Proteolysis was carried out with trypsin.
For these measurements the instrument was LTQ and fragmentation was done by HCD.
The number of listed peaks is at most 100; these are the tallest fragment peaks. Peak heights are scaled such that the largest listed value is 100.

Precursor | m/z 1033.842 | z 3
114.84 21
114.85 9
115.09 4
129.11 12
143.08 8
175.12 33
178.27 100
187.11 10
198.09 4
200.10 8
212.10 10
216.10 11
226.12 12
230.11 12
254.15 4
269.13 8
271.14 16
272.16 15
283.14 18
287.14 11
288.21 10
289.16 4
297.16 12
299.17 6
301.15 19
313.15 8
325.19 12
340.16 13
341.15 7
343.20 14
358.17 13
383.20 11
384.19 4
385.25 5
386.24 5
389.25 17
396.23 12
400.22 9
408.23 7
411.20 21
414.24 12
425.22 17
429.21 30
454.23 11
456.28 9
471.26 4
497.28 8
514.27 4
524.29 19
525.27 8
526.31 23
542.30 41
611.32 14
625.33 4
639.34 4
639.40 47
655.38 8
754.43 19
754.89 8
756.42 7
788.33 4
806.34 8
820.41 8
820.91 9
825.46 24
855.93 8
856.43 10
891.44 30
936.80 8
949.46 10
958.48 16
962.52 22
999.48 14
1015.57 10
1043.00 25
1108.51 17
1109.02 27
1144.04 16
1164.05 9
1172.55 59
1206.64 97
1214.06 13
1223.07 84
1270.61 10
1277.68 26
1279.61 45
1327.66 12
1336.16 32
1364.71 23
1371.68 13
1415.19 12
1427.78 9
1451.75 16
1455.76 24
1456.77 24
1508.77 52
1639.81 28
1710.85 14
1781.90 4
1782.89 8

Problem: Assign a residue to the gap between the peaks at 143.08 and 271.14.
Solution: The gap amounts to 128.06; the matching residue is glutamine (Q) at residue mass 128.06.

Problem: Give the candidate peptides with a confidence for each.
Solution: AAQSALITGAMSTDAAMGSSAPFHADIHTLR (0.99)

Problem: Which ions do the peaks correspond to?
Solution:
1206.64	y10+
1223.07	y24++
1172.55	y23++
1508.77	y14+
639.40	y5+
1279.61	y25++
542.30	b6+
175.12	y1+
1336.16	y26++
891.44	y17++
429.21	b5+
1639.81	y15+
1277.68	y11+
1043.00	y20++
825.46	y7+
526.31	y4+
1364.71	y12+
962.52	y8+
411.20	b5-H2O+
524.29	b6-H2O+
754.43	y6+
389.25	y3+
1108.51	y21++
1144.04	y22++
271.14	b3+
1451.75	y13+
272.16	internal-SAL
999.48	y19++
1710.85	y16+
343.20	internal-ITGA
1214.06	y24-H2O++
1371.68	y27++
358.17	b4+
340.16	b4-H2O+
1327.66	y26-NH3++
1415.19	y28++
230.11	internal-TGA
287.14	internal-AQS
216.10	internal-QS
856.43	y16++ iso1
1270.61	y25-H2O++
288.21	y2+
212.10	internal-TGA-H2O
400.22	internal-QSAL
820.91	y15++ iso1
200.10	internal-AQ
1782.89	y17+ iso1
525.27	b6-NH3+
269.13	internal-AQS-H2O
820.41	y15++
655.38	b7+
143.08	b2+
754.89	y14++
855.93	y16++
341.15	b4-NH3+
756.42	b8+
385.25	internal-SALI
1781.90	y17+
639.34	y11++
115.09	a2+
254.15	internal-SAL-H2O
198.09	internal-QS-H2O

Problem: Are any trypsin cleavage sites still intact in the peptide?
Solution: None.

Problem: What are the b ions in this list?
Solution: b2, b3, b4, b5, b6, b7 and b8.

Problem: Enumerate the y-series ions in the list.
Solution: y1, y2, y3, y4, y5, y6, y7, y8, y10, y11, y12, y13, y14, y15, y16, y17, y19, y20, y21, y22, y23, y24, y25, y26, y27 and y28.

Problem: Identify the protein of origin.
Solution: Histidine ammonia-lyase (hutHe1, Q2K067), residues 214 to 244.